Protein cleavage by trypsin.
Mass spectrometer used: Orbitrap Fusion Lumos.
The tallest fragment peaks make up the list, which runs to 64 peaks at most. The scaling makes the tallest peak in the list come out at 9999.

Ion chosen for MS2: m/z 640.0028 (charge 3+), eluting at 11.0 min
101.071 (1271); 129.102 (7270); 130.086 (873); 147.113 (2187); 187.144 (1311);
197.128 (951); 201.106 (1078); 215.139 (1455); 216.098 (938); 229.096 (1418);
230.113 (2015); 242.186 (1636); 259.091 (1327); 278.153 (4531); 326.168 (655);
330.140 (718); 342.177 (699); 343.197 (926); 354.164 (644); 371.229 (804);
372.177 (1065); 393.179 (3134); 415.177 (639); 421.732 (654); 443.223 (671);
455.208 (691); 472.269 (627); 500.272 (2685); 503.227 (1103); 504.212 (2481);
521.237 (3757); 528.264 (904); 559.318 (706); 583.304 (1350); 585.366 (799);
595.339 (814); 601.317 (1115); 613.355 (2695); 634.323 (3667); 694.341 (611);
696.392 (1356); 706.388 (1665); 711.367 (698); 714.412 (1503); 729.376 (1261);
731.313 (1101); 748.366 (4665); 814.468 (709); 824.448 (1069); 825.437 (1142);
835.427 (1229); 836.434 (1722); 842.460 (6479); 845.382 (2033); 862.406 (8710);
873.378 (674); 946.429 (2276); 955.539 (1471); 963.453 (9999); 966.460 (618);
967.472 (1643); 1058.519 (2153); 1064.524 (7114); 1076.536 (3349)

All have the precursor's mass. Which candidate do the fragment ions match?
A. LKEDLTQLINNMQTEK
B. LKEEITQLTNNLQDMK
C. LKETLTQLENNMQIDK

Answer: B

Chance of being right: 99%
Assignments:
963.453 y8
862.406 y7
129.102 y1-H2O
842.460 b7
748.366 y6
278.153 y2
521.237 y4
634.323 y5
1076.536 y9
393.179 y3
613.355 b5
500.272 b4
504.212 y4-NH3
946.429 y8-NH3
147.113 y1
1058.519 y9-H2O
845.382 y7-NH3
230.113 int TQ
242.186 b2
955.539 b8
215.139 int IT
696.392 b6-H2O
259.091 int EE
187.144 int IT-CO
101.071 Q immonium
825.437 b7-NH3
503.227 y4-H2O
824.448 b7-H2O
372.177 int EEI
197.128 int IT-H2O
216.098 int TN
343.197 int ITQ
130.086 y1-NH3
595.339 b5-H2O
371.229 b3
330.140 int TNN
814.468 a7
342.177 int NNL
443.223 int LTNN
421.732 b7++
354.164 int EEI-H2O